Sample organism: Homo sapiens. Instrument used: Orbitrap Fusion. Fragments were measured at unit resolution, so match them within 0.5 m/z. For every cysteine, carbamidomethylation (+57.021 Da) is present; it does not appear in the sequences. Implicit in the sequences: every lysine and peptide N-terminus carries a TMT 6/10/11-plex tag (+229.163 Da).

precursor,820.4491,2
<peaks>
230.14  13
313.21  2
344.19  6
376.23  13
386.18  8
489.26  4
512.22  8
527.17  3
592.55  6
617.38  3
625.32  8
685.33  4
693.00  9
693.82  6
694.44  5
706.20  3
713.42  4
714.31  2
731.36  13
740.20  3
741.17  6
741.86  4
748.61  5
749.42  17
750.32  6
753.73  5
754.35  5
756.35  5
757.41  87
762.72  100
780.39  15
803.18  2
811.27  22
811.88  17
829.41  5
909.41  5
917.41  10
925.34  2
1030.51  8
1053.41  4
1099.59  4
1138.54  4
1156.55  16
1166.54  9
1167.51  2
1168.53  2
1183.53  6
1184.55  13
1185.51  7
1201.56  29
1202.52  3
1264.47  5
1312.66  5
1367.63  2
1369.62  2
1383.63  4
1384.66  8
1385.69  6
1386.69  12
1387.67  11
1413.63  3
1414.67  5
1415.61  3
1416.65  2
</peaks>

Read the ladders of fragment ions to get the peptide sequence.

The precursor's neutral mass is 1638.884 Da, given m/z 820.4491 and charge 2+.

The y-ion series, read from the C-terminus, with a start of 19.018 (water plus a proton):
y1 376.23: +357.21 = K(+229.16)
y2 489.26: +113.03 = L/I
y3 617.38: +128.12 = Q
y4 731.36: +113.98 = N
y? 917.41: +186.05 = a mass that would fit W, or A + D, or E + G, or S + V
y? 1030.51: +113.10 = L/I
MH+ - last y ion: 609.38 = a stretch of undetermined residues

The b series goes from the N-terminus, and its starting value is a proton (1.007):
b1 386.18: +385.17 = R with the terminal +229.16
b? 780.39: +394.21 = a stretch of undetermined residues
b? 909.41: +129.02 = E
b? 1264.47: +355.06 = a stretch of undetermined residues
Last b ion to MH+ minus water: 357.41 = K(+229.16)

The complement of y 1030.51 lies 224.21 from b 386.18: a mass that would fit H + S
The complement of y 917.41 lies 56.90 from b 780.39: G

These singly charged ions give only part of the sequence: R(224.21 Da)LGENQLK. Leu and Ile weigh the same, so both are written L.

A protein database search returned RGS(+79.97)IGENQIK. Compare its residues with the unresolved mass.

The gap of 224.21 is GS(+79.97), calculated 224.020.
Calculated mass 1638.886 Da; observed 1638.884 Da.

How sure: 0.99
Peak identities: 376.23 y1; 386.18 b1; 489.26 y2; 512.22 b3-H3PO4; 527.17 b8-H3PO4 2+; 617.38 y3; 625.32 b4-H3PO4; 706.20 b4-NH3; 713.42 y4-H2O; 731.36 y4; 780.39 b5; 909.41 b6; 917.41 y6; 925.34 b7-H3PO4; 1030.51 y7; 1053.41 b8-H3PO4; 1099.59 y8-H3PO4; 1156.55 y9-H3PO4; 1166.54 b9-H3PO4; 1167.51 b9-H3PO4 M+1; 1264.47 b9